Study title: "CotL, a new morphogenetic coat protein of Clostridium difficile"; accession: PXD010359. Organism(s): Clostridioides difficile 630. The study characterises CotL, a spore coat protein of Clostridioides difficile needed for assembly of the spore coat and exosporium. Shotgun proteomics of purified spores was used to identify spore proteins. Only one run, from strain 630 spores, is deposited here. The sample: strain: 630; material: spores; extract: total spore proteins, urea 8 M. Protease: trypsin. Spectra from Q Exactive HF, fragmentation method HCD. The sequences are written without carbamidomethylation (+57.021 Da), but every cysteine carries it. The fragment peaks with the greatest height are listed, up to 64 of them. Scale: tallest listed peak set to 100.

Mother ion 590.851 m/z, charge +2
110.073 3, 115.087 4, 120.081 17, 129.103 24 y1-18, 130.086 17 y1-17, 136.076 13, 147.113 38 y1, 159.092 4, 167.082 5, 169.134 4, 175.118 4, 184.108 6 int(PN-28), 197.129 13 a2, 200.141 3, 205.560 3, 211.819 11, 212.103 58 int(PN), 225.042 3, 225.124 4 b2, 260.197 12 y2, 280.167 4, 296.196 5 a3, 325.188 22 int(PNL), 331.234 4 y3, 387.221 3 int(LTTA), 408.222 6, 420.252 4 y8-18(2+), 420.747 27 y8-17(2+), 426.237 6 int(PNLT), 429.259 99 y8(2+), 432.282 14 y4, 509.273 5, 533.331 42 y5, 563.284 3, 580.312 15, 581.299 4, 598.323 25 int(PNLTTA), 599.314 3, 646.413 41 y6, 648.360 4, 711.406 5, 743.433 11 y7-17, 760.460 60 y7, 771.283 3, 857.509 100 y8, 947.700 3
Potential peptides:
1. [Gln->pyro-Glu]-QLVPNLTTAIK, 0.99
Formula: C54H93N13O16
Explained intensity: 83%
From protein: inorganic diphosphatase (ppaC, Q18D73)
Position in protein: 519-529
Taxon: Clostridioides difficile
Neutral mass: 1179.687 Da
Stretches of unproven order: Q1-L2